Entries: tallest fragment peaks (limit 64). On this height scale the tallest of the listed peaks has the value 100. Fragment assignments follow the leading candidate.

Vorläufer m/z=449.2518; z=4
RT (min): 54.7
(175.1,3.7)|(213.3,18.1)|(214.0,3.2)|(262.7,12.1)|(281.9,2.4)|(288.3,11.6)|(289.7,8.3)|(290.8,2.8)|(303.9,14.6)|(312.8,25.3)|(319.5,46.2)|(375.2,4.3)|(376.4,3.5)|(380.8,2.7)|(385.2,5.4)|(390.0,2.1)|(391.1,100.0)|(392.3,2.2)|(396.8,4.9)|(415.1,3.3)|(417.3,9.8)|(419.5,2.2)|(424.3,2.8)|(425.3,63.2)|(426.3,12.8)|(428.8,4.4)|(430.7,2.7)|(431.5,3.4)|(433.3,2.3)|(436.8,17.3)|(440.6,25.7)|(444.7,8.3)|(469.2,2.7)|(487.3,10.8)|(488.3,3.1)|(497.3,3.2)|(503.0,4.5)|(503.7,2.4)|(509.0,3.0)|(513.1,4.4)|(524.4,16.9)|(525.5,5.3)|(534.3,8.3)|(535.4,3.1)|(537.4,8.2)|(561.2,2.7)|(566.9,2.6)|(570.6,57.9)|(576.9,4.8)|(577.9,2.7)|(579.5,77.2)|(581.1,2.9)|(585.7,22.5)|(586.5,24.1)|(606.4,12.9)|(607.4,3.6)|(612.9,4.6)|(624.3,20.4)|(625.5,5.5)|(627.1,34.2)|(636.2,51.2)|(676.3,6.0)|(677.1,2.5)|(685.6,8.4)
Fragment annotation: 175.1 is y1 +R; 288.3 is y2 +I; 425.3 is y3 +H; 213.3 is y3^2+; 524.4 is y4 +V; 262.7 is y4^2+; 319.5 is y5^2+ +I; 537.4 is y9^2+; 585.7 is y10^2+ +P; 391.1 is y10^3+; 436.8 is y11^3+ +H; 487.3 is b2 +EK(+229.16); 624.3 is b3 +H; 312.8 is b3^2+; 440.6 is b6^2+ +PGT; 579.5 is b8^2+ +YD; 636.2 is b9^2+ +I; 685.6 is b10^2+ +V; 606.4 is b3-H2O; 570.6 is b8-H2O^2+; 426.3 is y3 isotope; 488.3 is b2 isotope; 525.5 is y4 isotope; 625.5 is b3 isotope
Best match: EK(+229.16)HPGTYDIVHIR
Est. probability: 99%
Modified residues: a TMT 6/10/11-plex tag on K2
Formula: C78[13C]4H129N22[15N]O22
Calculated mass: 1792.9787 Da
Precursor error: -0.3 ppm
Backbone bonds with an ion: 9 of 12
Source protein: 40S ribosomal protein S4 (PAPYR_1724, A0ABQ8UVP0)
Precursor neutral mass: 1792.978 Da

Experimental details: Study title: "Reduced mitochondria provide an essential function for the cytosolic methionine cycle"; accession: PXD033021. The sample is from Paratrimastix pyriformis. Experimental condition: material: cells; tmt channels: differential centrifugation subcellular fractions (LOPIT). Enzyme used for proteolysis: trypsin. How were the spectra acquired? On Orbitrap Fusion, using CID. MS2 resolution: low (0.5 m/z tolerance).